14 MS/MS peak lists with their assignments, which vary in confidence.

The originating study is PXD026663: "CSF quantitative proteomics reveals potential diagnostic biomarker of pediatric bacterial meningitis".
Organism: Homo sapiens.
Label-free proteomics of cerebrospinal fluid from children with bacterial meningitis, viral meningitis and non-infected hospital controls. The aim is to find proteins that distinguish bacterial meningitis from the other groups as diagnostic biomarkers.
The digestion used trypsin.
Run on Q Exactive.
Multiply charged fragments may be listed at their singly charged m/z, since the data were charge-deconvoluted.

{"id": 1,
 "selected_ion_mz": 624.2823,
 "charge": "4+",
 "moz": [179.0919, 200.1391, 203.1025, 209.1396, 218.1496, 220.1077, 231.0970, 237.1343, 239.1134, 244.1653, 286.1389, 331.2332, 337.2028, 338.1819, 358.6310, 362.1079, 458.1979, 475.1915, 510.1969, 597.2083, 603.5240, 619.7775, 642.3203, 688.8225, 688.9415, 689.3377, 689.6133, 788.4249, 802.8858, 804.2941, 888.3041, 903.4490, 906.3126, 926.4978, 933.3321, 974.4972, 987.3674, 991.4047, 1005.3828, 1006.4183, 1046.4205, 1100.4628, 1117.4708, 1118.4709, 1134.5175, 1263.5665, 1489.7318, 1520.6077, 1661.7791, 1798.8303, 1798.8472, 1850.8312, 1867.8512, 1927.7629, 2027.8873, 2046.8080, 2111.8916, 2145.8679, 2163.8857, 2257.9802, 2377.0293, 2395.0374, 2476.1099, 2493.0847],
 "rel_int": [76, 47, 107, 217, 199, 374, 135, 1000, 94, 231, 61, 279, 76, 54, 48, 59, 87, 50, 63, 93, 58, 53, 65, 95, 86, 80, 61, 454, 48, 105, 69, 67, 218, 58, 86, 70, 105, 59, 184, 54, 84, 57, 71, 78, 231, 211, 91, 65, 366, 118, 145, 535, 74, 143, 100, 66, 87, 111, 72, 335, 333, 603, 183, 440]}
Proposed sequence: none found

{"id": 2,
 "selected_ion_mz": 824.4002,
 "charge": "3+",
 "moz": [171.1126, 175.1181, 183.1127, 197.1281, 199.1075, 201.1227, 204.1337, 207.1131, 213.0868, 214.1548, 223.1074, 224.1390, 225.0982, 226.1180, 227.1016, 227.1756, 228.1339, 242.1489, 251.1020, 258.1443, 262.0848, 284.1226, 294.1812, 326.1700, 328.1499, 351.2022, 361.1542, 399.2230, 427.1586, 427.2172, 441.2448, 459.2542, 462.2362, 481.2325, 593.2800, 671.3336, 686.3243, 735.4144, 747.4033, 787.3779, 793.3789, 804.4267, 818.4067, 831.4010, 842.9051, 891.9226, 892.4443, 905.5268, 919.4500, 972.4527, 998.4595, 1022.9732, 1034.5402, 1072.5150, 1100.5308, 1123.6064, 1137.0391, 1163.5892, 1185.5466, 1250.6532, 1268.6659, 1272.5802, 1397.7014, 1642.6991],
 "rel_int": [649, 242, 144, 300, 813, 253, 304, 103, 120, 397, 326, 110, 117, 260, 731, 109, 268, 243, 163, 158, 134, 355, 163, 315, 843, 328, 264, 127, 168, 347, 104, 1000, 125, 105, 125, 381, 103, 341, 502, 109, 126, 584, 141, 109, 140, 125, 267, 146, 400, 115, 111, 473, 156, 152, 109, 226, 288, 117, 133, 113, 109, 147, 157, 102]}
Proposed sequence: TPEVTC[+57.0215]VVVDVSHEDPEVQFK[+57.0215], fair
Marked peaks:
* 171.1126 = a2
* 183.1127 = int(VT-H2O)
* 199.1075 = b2
* 201.1227 = int(VT)
* 204.1337 = y1
* 213.0868 = int(DP)
* 225.0982 = int(SH)
* 227.1016 = int(PE)
* 228.1339 = int(VQ)
* 262.0848 = int(TC[+57.0215])
* 326.1700 = int(PEV)
* 328.1499 = b3
* 351.2022 = y2
* 361.1542 = int(VTC[+57.0215])
* 399.2230 = a4
* 427.2172 = b4
* 462.2362 = y3-NH3
* 593.2800 = y9++
* 686.3243 = y11++
* 793.3789 = y13++
* 804.4267 = y6
* 842.9051 = y14++
* 892.4443 = y15++
* 919.4500 = y7
* 972.4527 = y16++
* 1022.9732 = y17++
* 1072.5150 = y18++
* 1100.5308 = b10
* 1137.0391 = y19++
* 1185.5466 = y9
* 1272.5802 = y10

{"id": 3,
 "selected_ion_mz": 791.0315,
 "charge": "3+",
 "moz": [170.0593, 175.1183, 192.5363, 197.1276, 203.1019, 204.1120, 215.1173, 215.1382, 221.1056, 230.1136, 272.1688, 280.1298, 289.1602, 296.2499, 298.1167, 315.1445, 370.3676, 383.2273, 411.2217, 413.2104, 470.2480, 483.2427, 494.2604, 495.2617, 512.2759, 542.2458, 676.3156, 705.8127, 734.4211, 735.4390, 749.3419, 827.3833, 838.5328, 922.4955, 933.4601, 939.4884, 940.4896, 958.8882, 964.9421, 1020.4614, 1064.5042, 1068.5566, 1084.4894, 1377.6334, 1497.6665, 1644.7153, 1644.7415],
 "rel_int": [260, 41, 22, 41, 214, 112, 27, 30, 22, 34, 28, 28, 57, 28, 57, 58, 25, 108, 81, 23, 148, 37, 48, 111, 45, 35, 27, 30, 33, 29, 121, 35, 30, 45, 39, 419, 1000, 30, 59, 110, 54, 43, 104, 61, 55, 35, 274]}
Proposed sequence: WQQGNIFSC[+57.0215]SVMHEALH[+57.0215]NR, fair
Marked peaks:
* 175.1183 = y1
* 289.1602 = y2
* 298.1167 = b2-NH3
* 315.1445 = b2
* 413.2104 = int(QGNI)
* 483.2427 = y3
* 705.8127 = y11++
* 749.3419 = y12++
* 933.4601 = y7
* 964.9421 = y16++
* 1020.4614 = y17-NH3++
* 1064.5042 = y8
* 1084.4894 = y18-NH3++
* 1497.6665 = y12
* 1644.7415 = y13

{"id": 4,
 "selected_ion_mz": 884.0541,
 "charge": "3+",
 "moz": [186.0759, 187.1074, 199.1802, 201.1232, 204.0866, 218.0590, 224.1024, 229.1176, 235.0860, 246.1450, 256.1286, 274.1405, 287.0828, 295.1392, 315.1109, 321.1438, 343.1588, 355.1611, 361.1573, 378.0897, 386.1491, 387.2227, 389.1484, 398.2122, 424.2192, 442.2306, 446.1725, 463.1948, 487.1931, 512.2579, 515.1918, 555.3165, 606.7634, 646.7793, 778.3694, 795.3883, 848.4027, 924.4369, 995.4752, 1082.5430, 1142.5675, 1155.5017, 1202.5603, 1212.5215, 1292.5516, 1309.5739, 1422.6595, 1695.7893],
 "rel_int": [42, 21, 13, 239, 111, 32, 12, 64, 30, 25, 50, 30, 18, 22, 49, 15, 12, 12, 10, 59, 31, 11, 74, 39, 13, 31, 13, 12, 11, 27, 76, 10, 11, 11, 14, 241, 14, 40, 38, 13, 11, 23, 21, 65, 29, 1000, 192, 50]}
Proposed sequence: DLC[+57.0215]GC[+57.0215]YSVSSVLPGC[+57.0215]AEPWNH[+57.0215]GK, fair or DLC[+57.0215]GC[+57.0215]YSVSSVLPGC[+57.0215]AEPWNHGK[+57.0215], speculative
Marked peaks for the leading candidate:
* 187.1074 = y2-NH3
* 201.1232 = a2
* 218.0590 = int(C[+57.0215]G)
* 229.1176 = b2
* 256.1286 = int(SVS-H2O)
* 274.1405 = int(SVS)
* 315.1109 = int(PGC[+57.0215])
* 361.1573 = a3
* 378.0897 = int(C[+57.0215]GC[+57.0215])
* 386.1491 = int(PGC[+57.0215]A)
* 387.2227 = int(SSVL)
* 389.1484 = b3
* 398.2122 = y3
* 446.1725 = b4
* 512.2579 = y4
* 515.1918 = int(PGC[+57.0215]AE)
* 606.7634 = y10++
* 646.7793 = y11-NH3++
* 778.3694 = y6-NH3
* 795.3883 = y6
* 848.4027 = y15++
* 924.4369 = y7
* 995.4752 = y8
* 1155.5017 = y9
* 1212.5215 = y10
* 1292.5516 = y11-NH3
* 1309.5739 = y11
* 1422.6595 = y12
* 1695.7893 = y15

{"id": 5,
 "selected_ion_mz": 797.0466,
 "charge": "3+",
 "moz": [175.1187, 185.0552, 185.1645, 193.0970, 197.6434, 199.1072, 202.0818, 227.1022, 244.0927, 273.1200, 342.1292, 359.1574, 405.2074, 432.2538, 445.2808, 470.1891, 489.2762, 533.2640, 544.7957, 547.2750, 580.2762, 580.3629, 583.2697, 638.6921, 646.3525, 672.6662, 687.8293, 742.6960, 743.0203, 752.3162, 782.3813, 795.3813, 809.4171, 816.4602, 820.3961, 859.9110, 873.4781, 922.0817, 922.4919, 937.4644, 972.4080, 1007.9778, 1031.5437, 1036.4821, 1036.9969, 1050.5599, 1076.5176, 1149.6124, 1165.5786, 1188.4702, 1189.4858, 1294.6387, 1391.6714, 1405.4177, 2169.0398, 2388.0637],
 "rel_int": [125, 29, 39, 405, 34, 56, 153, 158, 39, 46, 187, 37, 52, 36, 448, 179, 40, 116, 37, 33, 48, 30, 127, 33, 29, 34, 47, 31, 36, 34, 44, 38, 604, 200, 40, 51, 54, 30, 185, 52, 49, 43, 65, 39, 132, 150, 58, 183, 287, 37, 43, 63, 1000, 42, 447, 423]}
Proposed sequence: unassigned

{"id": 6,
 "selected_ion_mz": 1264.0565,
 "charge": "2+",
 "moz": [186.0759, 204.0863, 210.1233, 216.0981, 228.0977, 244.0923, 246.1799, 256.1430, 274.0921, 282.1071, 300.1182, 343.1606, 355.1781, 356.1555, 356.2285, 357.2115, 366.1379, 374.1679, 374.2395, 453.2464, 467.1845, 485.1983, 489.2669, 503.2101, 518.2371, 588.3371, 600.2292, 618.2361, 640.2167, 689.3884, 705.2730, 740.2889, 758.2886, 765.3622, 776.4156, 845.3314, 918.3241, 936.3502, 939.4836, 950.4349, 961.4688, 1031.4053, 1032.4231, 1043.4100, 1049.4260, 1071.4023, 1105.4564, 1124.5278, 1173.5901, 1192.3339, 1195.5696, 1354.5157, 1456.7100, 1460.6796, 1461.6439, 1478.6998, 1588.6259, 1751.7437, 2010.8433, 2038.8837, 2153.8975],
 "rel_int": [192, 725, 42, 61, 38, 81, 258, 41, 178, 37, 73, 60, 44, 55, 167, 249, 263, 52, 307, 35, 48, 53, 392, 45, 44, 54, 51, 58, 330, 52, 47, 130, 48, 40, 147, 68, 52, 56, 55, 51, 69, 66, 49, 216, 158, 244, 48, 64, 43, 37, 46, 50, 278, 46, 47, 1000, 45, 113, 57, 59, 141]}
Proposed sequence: none found

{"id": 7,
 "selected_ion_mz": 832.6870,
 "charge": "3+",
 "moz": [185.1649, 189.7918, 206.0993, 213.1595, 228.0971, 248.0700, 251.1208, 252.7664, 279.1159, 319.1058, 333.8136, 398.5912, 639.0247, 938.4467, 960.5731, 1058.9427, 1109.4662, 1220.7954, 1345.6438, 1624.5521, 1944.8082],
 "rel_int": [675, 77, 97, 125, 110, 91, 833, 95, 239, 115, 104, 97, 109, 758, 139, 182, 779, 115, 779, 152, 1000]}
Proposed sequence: MFTTAPDQVDKEDEDFQESNK, carrying a sodium ion in place of a proton (+21.982 Da) at an undetermined site, tentative
Marked peaks:
* 251.1208 = a2
* 279.1159 = b2
* 1058.9427 = y18++
* 1109.4662 = y19++
* 1944.8082 = y16

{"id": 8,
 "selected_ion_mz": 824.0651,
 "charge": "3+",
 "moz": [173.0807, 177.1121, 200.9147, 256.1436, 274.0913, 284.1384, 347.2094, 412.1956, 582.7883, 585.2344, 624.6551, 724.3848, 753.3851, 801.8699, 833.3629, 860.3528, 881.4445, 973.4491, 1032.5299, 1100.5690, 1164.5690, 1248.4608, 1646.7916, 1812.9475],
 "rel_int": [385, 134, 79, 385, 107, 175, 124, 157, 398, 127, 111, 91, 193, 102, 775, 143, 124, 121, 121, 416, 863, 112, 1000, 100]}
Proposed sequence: KAFC[+47.9847]SFQIYAVPWQGTM[+15.9949]TLSK, speculative
Marked peaks:
* 347.2094 = b3
* 582.7883 = y10++
* 585.2344 = b5
* 753.3851 = y7
* 860.3528 = b7
* 881.4445 = y8
* 973.4491 = b8
* 1100.5690 = y10-CH4SO
* 1164.5690 = y10

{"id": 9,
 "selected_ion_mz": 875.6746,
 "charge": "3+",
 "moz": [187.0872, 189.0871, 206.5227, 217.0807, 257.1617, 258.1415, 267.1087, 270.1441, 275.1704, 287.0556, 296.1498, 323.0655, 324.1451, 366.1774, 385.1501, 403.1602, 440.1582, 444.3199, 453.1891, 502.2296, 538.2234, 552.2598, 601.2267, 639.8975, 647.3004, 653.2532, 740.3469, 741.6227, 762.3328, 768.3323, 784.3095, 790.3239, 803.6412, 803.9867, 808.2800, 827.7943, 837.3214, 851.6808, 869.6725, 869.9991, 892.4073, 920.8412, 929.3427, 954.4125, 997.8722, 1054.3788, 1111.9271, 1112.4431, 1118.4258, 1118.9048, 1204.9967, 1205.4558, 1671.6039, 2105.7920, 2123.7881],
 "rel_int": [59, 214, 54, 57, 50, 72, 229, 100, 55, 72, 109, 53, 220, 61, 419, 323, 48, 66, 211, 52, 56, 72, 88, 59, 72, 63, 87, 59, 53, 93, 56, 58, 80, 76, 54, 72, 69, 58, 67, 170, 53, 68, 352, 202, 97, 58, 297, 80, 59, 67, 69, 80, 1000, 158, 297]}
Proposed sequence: DTWVEHWPEEDEC[+57.0215]QDEENQK with a sodium ion in place of a proton (+21.982 Da) (unlocalised), good
Source protein: Complement C3 (C3, P01024)
Marked peaks:
* 189.0871 = a2
* 217.0807 = b2
* 257.1617 = y2-H2O
* 258.1415 = y2-NH3
* 267.1087 = int(EH)
* 275.1704 = y2
* 296.1498 = int(HW-CO)
* 324.1451 = int(HW)
* 366.1774 = int(VEH)
* 385.1501 = b3-H2O
* 403.1602 = b3
* 453.1891 = int(EHW)
* 502.2296 = b4
* 552.2598 = int(WVEH)
* 601.2267 = y9++
* 647.3004 = y5
* 741.6227 = y17+++
* 768.3323 = b6
* 784.3095 = y6
* 827.7943 = y13-NH3++
* 869.6725 = prec-H2O+++
* 869.9991 = prec-NH3+++
* 920.8412 = y14-NH3++
* 929.3427 = y14++
* 954.4125 = b7
* 997.8722 = y15++
* 1054.3788 = b16++
* 1111.9271 = y17++
* 1118.9048 = b17++
* 1671.6039 = y13
* 2105.7920 = y16-H2O
* 2123.7881 = y16

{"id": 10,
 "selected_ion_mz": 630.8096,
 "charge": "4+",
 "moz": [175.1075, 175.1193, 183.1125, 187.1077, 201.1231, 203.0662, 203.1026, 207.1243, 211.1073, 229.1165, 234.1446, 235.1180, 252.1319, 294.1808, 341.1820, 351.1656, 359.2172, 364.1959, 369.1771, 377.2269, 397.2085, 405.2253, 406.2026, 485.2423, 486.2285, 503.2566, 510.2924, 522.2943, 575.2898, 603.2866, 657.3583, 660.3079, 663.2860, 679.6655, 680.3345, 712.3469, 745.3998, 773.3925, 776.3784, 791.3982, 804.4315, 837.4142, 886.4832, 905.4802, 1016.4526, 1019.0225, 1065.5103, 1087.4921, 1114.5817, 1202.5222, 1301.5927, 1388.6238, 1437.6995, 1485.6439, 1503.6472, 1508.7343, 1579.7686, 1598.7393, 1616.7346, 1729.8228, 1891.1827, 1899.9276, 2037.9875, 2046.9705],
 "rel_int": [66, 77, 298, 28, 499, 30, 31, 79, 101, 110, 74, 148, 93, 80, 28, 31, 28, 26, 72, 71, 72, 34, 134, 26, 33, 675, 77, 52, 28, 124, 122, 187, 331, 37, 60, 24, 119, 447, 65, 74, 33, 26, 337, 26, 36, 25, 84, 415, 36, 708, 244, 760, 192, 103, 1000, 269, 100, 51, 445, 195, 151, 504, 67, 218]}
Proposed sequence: EVGTPHGIILDSVDAAFIC[+57.0215]PGSSR and a sodium ion in place of a proton (+21.982 Da), position not fixed by the fragments, good
Source protein: Hemopexin (HPX, P02790)
Marked peaks:
* 175.1193 = y1
* 187.1077 = int(SV)
* 201.1231 = a2
* 203.0662 = int(DS)
* 207.1243 = int(PH-CO)
* 211.1073 = b2-H2O
* 229.1165 = b2
* 235.1180 = int(PH)
* 252.1319 = y5++
* 369.1771 = b4-H2O
* 405.2253 = int(PHGI)
* 406.2026 = y4
* 485.2423 = y5-H2O
* 486.2285 = y5-NH3
* 503.2566 = y5
* 603.2866 = b6-H2O
* 660.3079 = b7-H2O
* 663.2860 = y6
* 679.6655 = y19+++
* 773.3925 = b8-H2O
* 776.3784 = y7
* 791.3982 = b8
* 886.4832 = b9-H2O
* 1065.5103 = y10
* 1114.5817 = b11-H2O
* 1202.5222 = y11
* 1301.5927 = y12
* 1388.6238 = y13
* 1437.6995 = b14-H2O
* 1485.6439 = y14-H2O
* 1503.6472 = y14
* 1508.7343 = b15-H2O
* 1579.7686 = b16-H2O
* 1598.7393 = y15-H2O
* 1616.7346 = y15
* 1729.8228 = y16
* 1899.9276 = y18

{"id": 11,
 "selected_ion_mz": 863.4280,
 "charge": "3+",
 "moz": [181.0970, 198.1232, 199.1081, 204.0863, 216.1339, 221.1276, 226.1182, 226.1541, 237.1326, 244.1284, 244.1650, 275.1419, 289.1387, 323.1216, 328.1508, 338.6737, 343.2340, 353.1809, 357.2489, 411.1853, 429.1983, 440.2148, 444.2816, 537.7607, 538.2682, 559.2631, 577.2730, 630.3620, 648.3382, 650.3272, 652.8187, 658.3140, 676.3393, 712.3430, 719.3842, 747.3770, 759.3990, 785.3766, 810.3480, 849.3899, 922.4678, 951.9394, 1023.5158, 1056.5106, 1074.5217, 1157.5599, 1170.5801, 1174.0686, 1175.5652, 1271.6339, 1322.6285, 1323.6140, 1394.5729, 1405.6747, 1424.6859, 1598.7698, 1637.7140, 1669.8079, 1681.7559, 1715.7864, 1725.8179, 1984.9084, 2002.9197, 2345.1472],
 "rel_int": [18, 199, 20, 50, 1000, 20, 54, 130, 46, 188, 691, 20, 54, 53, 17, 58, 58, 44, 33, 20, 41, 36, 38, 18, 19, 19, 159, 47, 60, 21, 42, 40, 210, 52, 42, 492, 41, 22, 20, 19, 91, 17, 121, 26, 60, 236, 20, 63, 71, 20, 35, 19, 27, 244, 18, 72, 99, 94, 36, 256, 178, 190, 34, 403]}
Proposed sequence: [+57.0215]-SVPPSASHVAPTETFTYEWTVPK, fair
Marked peaks:
* 181.0970 = int(PT-H2O)
* 199.1081 = int(PT)
* 216.1339 = a2
* 226.1182 = b2-H2O
* 226.1541 = y2-H2O
* 237.1326 = int(HV)
* 244.1284 = b2
* 244.1650 = y2
* 328.1508 = int(PTE)
* 343.2340 = y3
* 353.1809 = int(PPSA)
* 429.1983 = int(PTET)
* 440.2148 = int(PPSAS)
* 444.2816 = y4
* 577.2730 = y9-NH3++
* 630.3620 = y5
* 650.3272 = b13-H2O++
* 759.3990 = y6
* 922.4678 = y7
* 1023.5158 = y8
* 1170.5801 = y9
* 1271.6339 = y10
* 1598.7698 = y13
* 1669.8079 = y14

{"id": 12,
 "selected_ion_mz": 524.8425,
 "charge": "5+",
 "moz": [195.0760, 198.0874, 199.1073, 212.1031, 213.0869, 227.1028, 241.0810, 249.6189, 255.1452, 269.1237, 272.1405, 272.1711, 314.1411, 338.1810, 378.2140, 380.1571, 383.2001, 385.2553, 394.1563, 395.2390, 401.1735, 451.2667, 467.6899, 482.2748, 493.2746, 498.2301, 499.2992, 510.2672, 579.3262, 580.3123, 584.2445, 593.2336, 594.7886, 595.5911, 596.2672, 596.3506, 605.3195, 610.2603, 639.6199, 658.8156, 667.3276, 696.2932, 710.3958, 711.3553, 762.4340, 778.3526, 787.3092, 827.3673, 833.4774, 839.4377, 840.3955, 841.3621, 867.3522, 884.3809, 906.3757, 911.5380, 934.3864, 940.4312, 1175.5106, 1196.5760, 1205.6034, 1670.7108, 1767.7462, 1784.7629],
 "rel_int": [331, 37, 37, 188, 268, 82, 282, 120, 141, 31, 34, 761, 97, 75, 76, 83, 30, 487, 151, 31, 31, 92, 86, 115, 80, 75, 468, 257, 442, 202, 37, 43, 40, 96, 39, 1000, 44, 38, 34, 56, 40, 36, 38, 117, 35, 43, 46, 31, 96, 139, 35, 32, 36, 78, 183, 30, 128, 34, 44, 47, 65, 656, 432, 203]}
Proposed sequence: unidentified

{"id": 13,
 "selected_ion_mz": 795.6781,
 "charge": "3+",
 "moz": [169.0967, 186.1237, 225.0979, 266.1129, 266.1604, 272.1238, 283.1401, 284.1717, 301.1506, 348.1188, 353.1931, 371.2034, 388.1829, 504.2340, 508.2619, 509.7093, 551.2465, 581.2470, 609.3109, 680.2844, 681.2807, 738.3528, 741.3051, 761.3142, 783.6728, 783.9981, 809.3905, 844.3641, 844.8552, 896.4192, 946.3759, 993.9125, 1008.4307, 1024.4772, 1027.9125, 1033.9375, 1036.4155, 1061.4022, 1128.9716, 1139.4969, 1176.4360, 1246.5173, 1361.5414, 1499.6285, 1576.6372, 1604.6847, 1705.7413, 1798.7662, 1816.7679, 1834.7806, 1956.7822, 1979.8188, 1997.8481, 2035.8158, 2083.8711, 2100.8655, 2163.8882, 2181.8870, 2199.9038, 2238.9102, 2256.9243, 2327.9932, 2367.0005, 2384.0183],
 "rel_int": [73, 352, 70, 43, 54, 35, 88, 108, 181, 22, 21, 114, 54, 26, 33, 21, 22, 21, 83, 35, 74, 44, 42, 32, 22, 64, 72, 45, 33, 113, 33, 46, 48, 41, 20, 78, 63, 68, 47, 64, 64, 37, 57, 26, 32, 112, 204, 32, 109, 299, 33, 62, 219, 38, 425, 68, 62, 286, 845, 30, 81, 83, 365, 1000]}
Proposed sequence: GKDSYETSQLDDQSAETHSHK with a sodium ion in place of a proton (+21.982 Da) (unlocalised), good
Source protein: Osteopontin (SPP1, P10451)
Marked peaks:
* 169.0967 = b2-NH3
* 186.1237 = b2
* 225.0979 = int(HS)
* 266.1604 = y2-H2O
* 283.1401 = b3-H2O
* 284.1717 = y2
* 301.1506 = b3
* 353.1931 = y3-H2O
* 371.2034 = y3
* 388.1829 = b4
* 504.2340 = y9-NH3++
* 508.2619 = y4
* 551.2465 = b5
* 609.3109 = y5
* 680.2844 = b6
* 681.2807 = b12++
* 738.3528 = y6
* 809.3905 = y7
* 844.3641 = y15-H2O++
* 844.8552 = y15-NH3++
* 896.4192 = y8
* 1024.4772 = y9
* 1033.9375 = y18-H2O++
* 1139.4969 = y10
* 1246.5173 = b11
* 1361.5414 = b12
* 1576.6372 = b14
* 1604.6847 = y14
* 1705.7413 = y15
* 1816.7679 = y16-H2O
* 1834.7806 = y16
* 1979.8188 = y17-H2O
* 1997.8481 = y17
* 2181.8870 = y19-H2O
* 2199.9038 = y19
* 2238.9102 = b20
* 2327.9932 = y20

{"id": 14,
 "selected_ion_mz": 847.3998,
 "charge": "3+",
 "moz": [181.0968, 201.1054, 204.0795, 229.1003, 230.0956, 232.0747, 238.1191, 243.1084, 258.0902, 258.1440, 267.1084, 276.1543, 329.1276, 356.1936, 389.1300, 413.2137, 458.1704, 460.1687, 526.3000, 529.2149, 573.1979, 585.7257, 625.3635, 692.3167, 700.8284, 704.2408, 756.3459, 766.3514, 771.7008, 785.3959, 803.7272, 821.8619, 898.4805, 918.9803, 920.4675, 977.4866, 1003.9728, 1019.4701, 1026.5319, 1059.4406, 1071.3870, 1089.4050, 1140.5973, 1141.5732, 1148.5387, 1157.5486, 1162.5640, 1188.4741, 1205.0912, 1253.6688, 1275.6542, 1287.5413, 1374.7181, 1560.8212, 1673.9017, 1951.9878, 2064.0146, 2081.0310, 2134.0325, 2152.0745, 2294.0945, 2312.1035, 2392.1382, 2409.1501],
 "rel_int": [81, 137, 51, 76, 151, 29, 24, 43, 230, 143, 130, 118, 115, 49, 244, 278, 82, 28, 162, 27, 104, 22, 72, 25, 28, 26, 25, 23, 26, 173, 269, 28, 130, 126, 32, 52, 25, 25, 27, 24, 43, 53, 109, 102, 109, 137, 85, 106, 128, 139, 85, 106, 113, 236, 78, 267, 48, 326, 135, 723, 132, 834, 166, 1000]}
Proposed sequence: not identified